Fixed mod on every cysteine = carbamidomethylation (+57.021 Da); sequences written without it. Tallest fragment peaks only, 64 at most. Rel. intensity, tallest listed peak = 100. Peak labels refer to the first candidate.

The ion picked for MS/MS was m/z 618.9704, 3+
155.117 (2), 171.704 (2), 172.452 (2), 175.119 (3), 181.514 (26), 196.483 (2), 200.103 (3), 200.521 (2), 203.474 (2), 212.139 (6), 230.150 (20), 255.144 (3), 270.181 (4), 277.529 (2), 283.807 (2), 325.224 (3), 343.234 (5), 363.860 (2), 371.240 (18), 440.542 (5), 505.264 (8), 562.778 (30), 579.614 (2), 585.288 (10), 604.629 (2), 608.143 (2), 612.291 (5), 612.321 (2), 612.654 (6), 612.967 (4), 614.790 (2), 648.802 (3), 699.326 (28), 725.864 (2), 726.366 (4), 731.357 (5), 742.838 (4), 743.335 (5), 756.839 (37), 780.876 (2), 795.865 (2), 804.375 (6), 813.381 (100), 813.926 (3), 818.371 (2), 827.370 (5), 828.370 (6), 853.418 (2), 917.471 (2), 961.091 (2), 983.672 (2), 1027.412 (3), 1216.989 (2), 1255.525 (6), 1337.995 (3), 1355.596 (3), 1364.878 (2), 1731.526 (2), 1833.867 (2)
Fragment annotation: y_1 (175.119), b_2-H2O (212.139), b_2 (230.150), y_2-NH3 (255.144), b_3-H2O (325.224), b_3 (343.234), y_3 (371.240), y_8++ (505.264), y_9++ (562.778), y_15+++ (585.288), parent-H2O+++ (612.967), y_11++ (648.802), y_12++ (699.326), b_7 (731.357), b_13++ (742.838), b_13++ isotope (743.335), y_13++ (756.839), y_14-H2O++ (804.375), y_14++ (813.381), b_8-H2O (828.370), y_7 (853.418)
Rank 1: TKLDTGDDRGFYDVPR (99%)
Mods: none
Formula: C80H123N23O28
Precursor mass error: -0.8 ppm
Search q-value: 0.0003
Protein match: Methyltransferase type 11 domain-containing protein (CHLRE_12g547100v5, A8IYB8)
Protein positions: 65-80
Taxon: Chlamydomonas reinhardtii
Observed mass: 1853.889 Da

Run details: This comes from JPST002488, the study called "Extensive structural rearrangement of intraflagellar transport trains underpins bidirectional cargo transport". Species sampled: Chlamydomonas reinhardtii. Recorded for this sample: strain: CC-4422 (dhc1b-3, mt+); genotype: dhc1b-3 temperature-sensitive dynein-2 heavy chain mutant; material: cilia; treatment: 34 °C for 10 hours, in situ DSSO cross-linking; medium: Tris-acetate-phosphate (TAP); extract: DSSO cross-linked peptides, size exclusion chromatography fraction; fraction: SEC B12. The digest was prepared with trypsin. Spectra were acquired on Orbitrap Eclipse.